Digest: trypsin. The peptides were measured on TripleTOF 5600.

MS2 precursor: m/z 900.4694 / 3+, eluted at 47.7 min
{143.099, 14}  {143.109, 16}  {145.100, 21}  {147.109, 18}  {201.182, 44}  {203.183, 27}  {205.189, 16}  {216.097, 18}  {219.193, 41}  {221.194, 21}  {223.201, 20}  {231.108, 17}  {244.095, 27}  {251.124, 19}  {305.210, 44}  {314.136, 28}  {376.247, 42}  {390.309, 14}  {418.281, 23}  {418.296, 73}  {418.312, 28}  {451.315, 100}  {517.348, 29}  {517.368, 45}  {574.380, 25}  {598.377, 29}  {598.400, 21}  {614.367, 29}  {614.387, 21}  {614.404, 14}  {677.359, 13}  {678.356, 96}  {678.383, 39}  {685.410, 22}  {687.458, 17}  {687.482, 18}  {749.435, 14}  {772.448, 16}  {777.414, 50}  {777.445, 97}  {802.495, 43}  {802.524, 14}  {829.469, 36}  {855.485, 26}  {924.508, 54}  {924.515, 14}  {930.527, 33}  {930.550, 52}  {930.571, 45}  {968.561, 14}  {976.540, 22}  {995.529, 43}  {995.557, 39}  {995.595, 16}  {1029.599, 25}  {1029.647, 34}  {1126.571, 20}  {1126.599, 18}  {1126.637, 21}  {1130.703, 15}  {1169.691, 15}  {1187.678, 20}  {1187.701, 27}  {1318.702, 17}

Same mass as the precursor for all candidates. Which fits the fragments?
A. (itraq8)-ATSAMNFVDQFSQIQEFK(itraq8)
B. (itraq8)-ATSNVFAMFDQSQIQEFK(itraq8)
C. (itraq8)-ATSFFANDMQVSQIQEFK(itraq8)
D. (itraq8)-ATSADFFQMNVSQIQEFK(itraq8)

Candidate B.

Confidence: 0.99
Annotation: 451.315 (y1) | 777.445 (b5) | 924.508 (b6) | 305.210 (tag ion) | 376.247 (b1) | 995.557 (b7) | 678.383 (b4) | 598.377 (y2) | 855.485 (y4) | 1126.599 (b8) | 968.561 (y5)